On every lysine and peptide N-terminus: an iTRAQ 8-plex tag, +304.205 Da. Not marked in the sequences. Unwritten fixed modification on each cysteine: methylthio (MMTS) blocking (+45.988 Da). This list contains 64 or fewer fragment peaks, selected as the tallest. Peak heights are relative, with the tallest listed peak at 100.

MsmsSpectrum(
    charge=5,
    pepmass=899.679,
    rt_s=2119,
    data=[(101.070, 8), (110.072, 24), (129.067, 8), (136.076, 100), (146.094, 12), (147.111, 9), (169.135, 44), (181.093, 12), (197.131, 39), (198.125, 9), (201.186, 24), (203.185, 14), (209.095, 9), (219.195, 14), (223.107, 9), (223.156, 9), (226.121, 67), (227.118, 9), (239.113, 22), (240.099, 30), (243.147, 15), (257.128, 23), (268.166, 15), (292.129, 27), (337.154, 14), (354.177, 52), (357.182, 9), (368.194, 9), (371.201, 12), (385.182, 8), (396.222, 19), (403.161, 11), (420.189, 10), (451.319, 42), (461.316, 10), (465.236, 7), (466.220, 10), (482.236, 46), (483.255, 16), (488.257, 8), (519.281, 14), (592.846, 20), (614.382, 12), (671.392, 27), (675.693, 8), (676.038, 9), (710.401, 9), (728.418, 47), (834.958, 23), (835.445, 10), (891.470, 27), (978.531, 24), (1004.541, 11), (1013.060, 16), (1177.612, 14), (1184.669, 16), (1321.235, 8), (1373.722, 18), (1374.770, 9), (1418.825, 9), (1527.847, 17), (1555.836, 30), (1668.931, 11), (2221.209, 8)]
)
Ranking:
- RPLEQQQPHHIPTSAPVYQQPQQQPVAQSYGGYK (prob. 90%)
Bond coverage: 14 of 33; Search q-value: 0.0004; Protein: LIM and SH3 domain protein 1 (LASP1, Q14847); Position in protein: 154-187
Matched peaks: 101.070 imm. Q, 110.072 imm. H, 136.076 imm. Y, 268.166 APV internal, 292.129 YQ internal, 354.177 QQP internal, 385.182 QQQ internal, 396.222 QPVA internal, 420.189 YQQ internal, 451.319 y1, 461.316 b1, 482.236 QQQP internal, 483.255 PVAQS internal, 519.281 b10+++, 592.846 b7++, 614.382 y2, 671.392 y3, 675.693 b15+++, 728.418 y4, 834.958 b11++, 891.470 y5, 978.531 y6, 1004.541 b15-NH3++, 1013.060 b15++, 1177.612 y8, 1184.669 b7, 1373.722 y10, 1527.847 a10, 1555.836 b10, 1668.931 b11, 2221.209 b17

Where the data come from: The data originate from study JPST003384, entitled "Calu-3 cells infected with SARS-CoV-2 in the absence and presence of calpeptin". Origin (species): Homo sapiens. The sample: strain: Calu-3; material: cells. For digestion, trypsin was used. These spectra were measured on TripleTOF 5600.